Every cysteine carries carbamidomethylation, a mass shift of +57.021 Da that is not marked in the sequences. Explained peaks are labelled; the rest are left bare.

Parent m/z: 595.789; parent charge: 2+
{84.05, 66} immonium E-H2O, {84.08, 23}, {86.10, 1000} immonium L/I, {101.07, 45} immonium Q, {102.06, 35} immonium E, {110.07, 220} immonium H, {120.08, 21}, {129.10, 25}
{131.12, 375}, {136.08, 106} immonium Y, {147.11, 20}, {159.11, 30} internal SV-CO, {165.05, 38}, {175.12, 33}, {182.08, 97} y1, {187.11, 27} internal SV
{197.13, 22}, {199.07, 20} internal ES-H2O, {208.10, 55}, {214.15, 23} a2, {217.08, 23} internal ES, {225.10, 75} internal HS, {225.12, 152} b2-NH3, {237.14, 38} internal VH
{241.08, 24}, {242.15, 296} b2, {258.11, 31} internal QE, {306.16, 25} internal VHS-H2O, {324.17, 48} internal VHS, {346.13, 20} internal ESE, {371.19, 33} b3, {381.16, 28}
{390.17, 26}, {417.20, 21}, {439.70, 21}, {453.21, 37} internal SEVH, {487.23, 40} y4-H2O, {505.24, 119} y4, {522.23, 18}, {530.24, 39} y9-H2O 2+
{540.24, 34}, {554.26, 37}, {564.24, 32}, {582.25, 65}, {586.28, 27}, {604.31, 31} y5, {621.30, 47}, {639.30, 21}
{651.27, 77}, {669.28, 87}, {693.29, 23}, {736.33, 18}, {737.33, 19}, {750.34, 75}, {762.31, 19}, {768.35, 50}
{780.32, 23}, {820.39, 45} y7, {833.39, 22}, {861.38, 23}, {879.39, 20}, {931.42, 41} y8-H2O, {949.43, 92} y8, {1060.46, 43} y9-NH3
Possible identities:
- LQESEVHSVY (99%)
Modified residues: none | Explained intensity: 66% | Bond coverage: 5 of 9 | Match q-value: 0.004 | Precursor neutral mass: 1189.563 Da | Termini: one end was not made by the enzyme | Residues whose order the peaks leave open: L1-Q2, S4-E5, H7-V9

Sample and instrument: The sample was digested using trypsin. Precursors were fragmented using HCD.